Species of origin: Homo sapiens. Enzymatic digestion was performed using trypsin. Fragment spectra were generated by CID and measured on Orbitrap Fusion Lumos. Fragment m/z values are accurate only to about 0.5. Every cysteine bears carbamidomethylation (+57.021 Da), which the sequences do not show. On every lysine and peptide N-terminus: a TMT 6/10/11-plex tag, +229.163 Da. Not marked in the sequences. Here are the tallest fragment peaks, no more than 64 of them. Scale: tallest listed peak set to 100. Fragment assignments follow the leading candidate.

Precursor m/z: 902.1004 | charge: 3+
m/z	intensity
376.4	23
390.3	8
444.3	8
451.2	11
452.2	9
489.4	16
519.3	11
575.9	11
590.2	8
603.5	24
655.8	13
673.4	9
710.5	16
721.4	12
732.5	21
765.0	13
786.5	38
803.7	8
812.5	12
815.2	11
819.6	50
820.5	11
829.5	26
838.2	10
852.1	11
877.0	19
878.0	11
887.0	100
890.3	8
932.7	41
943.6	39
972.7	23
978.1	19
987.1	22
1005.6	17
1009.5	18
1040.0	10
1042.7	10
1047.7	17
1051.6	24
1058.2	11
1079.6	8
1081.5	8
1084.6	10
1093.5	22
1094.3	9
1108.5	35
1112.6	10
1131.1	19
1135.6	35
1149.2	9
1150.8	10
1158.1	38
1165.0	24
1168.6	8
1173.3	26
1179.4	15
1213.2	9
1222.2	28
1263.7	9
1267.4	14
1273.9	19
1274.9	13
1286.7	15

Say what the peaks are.
376.4 y1, 444.3 b2, 489.4 y2, 575.9 b7²⁺, 603.5 y3, 721.4 b9²⁺, 732.5 y4, 765.0 b10²⁺, 819.6 y5, 820.5 y5 isotope, 829.5 b11²⁺, 887.0 b12²⁺, 932.7 y6, 943.6 b13²⁺, 978.1 b14-H2O²⁺, 987.1 b14²⁺, 1042.7 b15-H2O²⁺, 1047.7 y7, 1051.6 b15²⁺, 1108.5 b16²⁺, 1131.1 y16²⁺, 1150.8 b7, 1263.7 y9

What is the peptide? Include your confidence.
{"VDREYEECMSEDLSENIK": "99%"}